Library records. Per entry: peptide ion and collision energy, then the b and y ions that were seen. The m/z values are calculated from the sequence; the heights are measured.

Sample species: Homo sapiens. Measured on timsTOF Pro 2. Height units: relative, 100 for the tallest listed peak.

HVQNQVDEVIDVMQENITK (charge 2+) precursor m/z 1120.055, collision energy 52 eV
365.193, 92 b3
604.330, 71 y5
706.363, 84 b6
950.433, 67 b8
1077.525, 100 y9
1162.585, 19 b10
1190.609, 75 y10

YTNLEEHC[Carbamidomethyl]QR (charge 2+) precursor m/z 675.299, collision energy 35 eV
379.161, 77 b3
463.208, 67 y3
600.267, 21 y4
729.310, 76 y5
858.352, 100 y6
1085.479, 32 y8

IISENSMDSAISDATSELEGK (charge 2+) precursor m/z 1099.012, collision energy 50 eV
446.261, 44 y4
557.293, 64 b5
662.336, 39 y6
763.383, 100 y7
834.420, 45 y8
949.447, 94 y9
1036.479, 39 y10
1048.462, 64 b10
1161.546, 48 b11
1307.633, 36 y13
1422.659, 26 y14

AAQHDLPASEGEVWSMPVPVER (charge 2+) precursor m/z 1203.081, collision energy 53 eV
408.199, 85 b4
500.283, 55 y4
523.226, 74 b5
599.351, 45 y5
636.310, 100 b6
733.363, 64 b7
804.400, 94 b8
1100.556, 31 y9

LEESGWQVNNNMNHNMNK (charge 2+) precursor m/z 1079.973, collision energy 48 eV
392.196, 28 y3
643.298, 44 y5
702.309, 97 b6
830.368, 100 b7
888.381, 53 y7
929.436, 45 b8
1002.424, 38 y8
1230.510, 38 y10
1329.579, 50 y11

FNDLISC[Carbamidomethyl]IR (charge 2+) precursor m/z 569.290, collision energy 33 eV
262.119, 26 b2
377.146, 51 b3
448.234, 77 y3
535.266, 100 y4
648.350, 70 y5
761.434, 93 y6
876.461, 28 y7
990.504, 67 y8

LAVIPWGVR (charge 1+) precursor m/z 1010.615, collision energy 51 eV
284.197, 62 b3
397.281, 45 b4
517.288, 80 y4
614.341, 100 y5
680.413, 10 b6
727.425, 80 y6

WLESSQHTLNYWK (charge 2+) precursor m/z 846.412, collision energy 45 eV
300.171, 76 b2
333.192, 73 y2
496.255, 57 y3
516.245, 100 b4
610.298, 66 y4
723.382, 44 y5
731.336, 39 b6
824.430, 49 y6
868.395, 60 b7
961.489, 44 y7
969.442, 6 b8
1082.526, 57 b9
1089.548, 69 y8
1263.612, 36 y10
1359.633, 66 b11

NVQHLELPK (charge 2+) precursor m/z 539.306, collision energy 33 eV
479.236, 86 b4
486.292, 71 y4
592.320, 55 b5
599.376, 100 y5
721.363, 63 b6
736.435, 39 y6
834.447, 60 b7
864.494, 95 y7

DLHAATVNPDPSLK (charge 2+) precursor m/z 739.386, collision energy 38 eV
508.251, 89 b5
559.309, 100 y5
609.299, 83 b6
708.367, 25 b7
822.410, 81 b8
970.520, 72 y9
1034.490, 39 b10
1041.557, 48 y10
1112.595, 48 y11

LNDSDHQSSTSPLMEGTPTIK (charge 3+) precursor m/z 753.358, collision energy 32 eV
343.161, 84 b3
543.228, 17 b10^2
543.797, 100 y10^2
545.220, 35 b5
559.345, 74 y5
586.744, 95 b11^2
587.313, 87 y11^2
616.366, 55 y6
691.813, 77 b13^2
745.409, 84 y7
810.338, 44 b7
876.450, 53 y8
897.370, 44 b8
914.941, 52 y17^2
989.534, 96 y9
1086.586, 40 y10
1172.481, 52 b11

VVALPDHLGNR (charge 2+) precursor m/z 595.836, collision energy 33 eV
270.181, 3 b3
459.267, 53 y4
596.326, 20 y5
711.353, 18 y6
808.406, 100 y7
921.490, 19 y8
992.527, 56 y9
1091.596, 8 y10